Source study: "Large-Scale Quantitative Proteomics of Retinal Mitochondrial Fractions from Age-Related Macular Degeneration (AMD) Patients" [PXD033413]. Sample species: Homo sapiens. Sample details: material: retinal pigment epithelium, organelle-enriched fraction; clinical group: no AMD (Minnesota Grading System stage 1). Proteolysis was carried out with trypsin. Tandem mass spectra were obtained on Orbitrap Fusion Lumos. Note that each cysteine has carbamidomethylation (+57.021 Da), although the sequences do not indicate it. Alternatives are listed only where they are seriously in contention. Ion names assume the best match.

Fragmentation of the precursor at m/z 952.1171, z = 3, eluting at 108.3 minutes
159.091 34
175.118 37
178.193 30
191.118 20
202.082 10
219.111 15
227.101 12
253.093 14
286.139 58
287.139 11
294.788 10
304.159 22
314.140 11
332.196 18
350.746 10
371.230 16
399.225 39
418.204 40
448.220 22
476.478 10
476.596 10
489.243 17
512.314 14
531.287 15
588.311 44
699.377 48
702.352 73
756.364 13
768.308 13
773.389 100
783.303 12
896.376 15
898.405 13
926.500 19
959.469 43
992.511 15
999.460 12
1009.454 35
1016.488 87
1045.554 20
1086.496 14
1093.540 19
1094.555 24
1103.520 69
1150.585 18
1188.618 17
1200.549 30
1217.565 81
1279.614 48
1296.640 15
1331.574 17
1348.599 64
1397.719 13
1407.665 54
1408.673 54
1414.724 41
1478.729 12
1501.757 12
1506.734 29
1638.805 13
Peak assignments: [(159.09, "immonium W"), (175.12, "y1"), (202.08, "internal NS"), (253.09, "internal DH"), (286.14, "b3"), (287.14, "y2-NH3"), (304.16, "y2"), (371.23, "a4"), (399.23, "b4"), (418.20, "y3"), (512.31, "b5"), (531.29, "y4"), (588.31, "y5"), (702.35, "y6"), (756.36, "y7-NH3"), (773.39, "y7"), (959.47, "y8"), (992.51, "b9"), (999.46, "y9-NH3"), (1016.49, "y9"), (1086.50, "y10-NH3"), (1093.54, "b10"), (1103.52, "y10"), (1150.59, "b11"), (1200.55, "y11-NH3"), (1217.57, "y11"), (1279.61, "b12"), (1331.57, "y12-NH3"), (1348.60, "y12"), (1407.67, "b13"), (1408.67, "b13 isotope"), (1506.73, "b14")]
Best match: GDLIILDHDTGEQVMNSGWANGINER (99%)
Molecular formula: C120H188N36O43S
Calculated monoisotopic mass: 2853.3352 Da
Explained intensity: 70%
Backbone bonds with an ion: 20 of 25
Protein's organism: Homo sapiens
Observed mass: 2853.329 Da
Looks chimeric with: AFLASPEYVNLPINGNGK, 2+, precursor 952.50. Ions: b2 219.11, b3 332.20, y5 489.24, y7 699.38, y9 926.50, y13 1414.72, y14 1501.76